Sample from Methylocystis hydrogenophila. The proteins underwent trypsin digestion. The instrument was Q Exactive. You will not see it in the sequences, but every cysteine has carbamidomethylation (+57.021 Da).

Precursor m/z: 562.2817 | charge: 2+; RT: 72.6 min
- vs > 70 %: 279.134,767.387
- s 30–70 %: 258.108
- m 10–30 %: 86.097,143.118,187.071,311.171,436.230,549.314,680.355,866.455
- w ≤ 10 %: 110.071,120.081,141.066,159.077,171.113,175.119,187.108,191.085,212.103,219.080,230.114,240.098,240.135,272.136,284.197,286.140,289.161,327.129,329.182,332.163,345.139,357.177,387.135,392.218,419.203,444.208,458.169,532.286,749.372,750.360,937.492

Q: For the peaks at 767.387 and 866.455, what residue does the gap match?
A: Observed 99.068, residue mass 99.068, matched to valine (V).

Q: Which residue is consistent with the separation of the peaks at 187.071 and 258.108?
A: The distance between the peaks is 71.037, which fits the residue mass of alanine (A), 71.037.

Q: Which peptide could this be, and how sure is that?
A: {"ADAVSMIFNR": 0.99}

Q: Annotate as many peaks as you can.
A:
86.097  imm. L/I
120.081  imm. F
143.118  internal AV-28
159.077  a(2)
171.113  internal AV
175.119  y(1)
187.071  b(2)
187.108  internal VS
191.085  internal SM-28
219.080  internal SM
230.114  a(3)
240.098  b(3)-18
258.108  b(3)
272.136  y(2)-17
286.140  internal DAV
289.161  y(2)
329.182  a(4)
332.163  internal SMI
357.177  b(4)
419.203  y(3)-17
436.230  y(3)
444.208  b(5)
532.286  y(4)-17
549.314  y(4)
680.355  y(5)
749.372  y(6)-18
750.360  y(6)-17
767.387  y(6)
866.455  y(7)
937.492  y(8)

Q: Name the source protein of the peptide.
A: Cytochrome c domain-containing protein (LMG27198_11230, A0A9W6GSN4, Methylocystis echinoides), residues 201 to 210.

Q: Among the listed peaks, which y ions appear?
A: y1, y2, y3, y4, y5, y6, y7 and y8.

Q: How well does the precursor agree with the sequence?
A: The computed m/z is 562.2819; the error is therefore -0.3 ppm.